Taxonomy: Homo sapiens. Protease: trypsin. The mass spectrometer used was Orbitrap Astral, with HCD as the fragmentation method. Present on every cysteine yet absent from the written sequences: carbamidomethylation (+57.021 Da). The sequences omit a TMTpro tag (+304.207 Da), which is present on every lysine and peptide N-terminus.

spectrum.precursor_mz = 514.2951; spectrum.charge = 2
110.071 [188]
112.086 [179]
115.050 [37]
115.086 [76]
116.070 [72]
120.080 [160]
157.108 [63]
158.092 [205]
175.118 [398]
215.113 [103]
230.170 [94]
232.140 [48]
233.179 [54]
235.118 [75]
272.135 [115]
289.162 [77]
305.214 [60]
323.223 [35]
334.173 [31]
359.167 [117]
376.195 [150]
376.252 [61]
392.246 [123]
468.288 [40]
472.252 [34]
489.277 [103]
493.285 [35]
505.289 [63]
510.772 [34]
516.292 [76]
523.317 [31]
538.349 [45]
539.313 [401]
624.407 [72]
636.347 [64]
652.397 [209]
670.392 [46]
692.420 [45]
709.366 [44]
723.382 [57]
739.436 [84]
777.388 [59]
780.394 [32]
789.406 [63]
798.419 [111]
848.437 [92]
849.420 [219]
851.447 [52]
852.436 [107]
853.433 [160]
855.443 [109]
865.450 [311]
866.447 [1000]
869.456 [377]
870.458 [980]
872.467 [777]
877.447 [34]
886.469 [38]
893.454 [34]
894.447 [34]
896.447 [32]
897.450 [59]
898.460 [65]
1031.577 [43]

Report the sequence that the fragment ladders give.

The precursor's neutral mass is 1026.576 Da, given m/z 514.2951 and charge 2+.

y series, read from the C-terminus, starting from water plus a proton (19.018):
y1 175.118: +156.100 = R
y2 232.140: +57.022 = G
y3 289.162: +57.022 = G
y4 376.195: +87.033 = S
y5 489.277: +113.082 = L/I
y6 636.347: +147.070 = F
MH+ minus the last y ion: 391.24 = S with the terminal +304.21

Stepping through the b ions from the N-terminus, beginning from a proton (1.007):
b1 392.246: +391.239 = S with the terminal +304.21
b2 539.313: +147.067 = F
b3 652.397: +113.084 = L/I
b4 739.436: +87.039 = S
From the last b ion to the whole peptide (MH+ - H2O): 270.14 = a mass that would fit N + R

For the matched peptide, SFLSGGR, the calculated mass is 1026.578 Da. These steps cannot tell L from I.

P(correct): 99%
Peak labels:
175.12 → y1
232.14 → y2
289.16 → y3
376.20 → y4
489.28 → y5
636.35 → y6
392.25 → b1
539.31 → b2
652.40 → b3
739.44 → b4
157.11 → y1-H2O
158.09 → y1-NH3
215.11 → y2-NH3
272.14 → y3-NH3
359.17 → y4-NH3
472.25 → y5-NH3
624.41 → a3
505.29 → p-H2O^2+
112.09 → imm. R-NH3
120.08 → imm. F
305.21 → whole tag